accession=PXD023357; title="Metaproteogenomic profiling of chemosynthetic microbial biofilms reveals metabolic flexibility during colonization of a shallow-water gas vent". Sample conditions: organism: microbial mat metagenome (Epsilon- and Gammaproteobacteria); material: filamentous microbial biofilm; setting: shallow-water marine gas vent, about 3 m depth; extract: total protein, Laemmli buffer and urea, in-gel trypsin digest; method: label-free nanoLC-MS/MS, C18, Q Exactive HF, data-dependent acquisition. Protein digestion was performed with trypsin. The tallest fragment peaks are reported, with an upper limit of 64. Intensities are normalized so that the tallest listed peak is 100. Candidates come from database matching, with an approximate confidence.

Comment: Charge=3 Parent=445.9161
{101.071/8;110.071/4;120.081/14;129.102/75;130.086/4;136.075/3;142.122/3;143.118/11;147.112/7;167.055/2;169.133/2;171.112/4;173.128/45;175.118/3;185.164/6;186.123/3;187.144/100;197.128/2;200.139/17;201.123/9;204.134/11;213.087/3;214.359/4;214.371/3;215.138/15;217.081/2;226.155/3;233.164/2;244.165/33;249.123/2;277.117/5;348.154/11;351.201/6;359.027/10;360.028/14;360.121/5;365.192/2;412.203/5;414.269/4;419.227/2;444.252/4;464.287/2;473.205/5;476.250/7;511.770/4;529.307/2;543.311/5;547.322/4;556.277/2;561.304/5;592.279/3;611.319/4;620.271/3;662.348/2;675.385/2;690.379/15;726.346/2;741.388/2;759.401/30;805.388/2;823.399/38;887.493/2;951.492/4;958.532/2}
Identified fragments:
y1: 147.112
y2: 204.134
y3: 351.201
y4: 464.287
y5: 611.319
y6: 726.346
y7: 823.399
y7^2: 412.203
y8: 951.492
y8^2: 476.250
y9^2: 511.770
y10^2: 561.304
b2: 215.138
y1-18: 129.102
y1-17: 130.086
y2-18: 186.123
y5-64: 547.322
y6-64: 662.348
y7-64: 759.401
y7-18: 805.388
y8-64: 887.493
y8-64^2: 444.252
y9-64: 958.532
y10-64^2: 529.307
b2-18: 197.128
a2: 187.144
internal PDM(ox): 360.121
internal PDM(ox)L: 473.205
internal PDM(ox)LF: 620.271
Imm-F: 120.081
Possible identities:
  TLVAKPDM(ox)LFGK	high
Modifications: oxidation on M8
Chemical formula: C61H102N14O17S
Calculated monoisotopic mass: 1334.7268 Da
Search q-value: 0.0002
Observed mass: 1334.726 Da
Order not fixed by the main ion series: T1-L2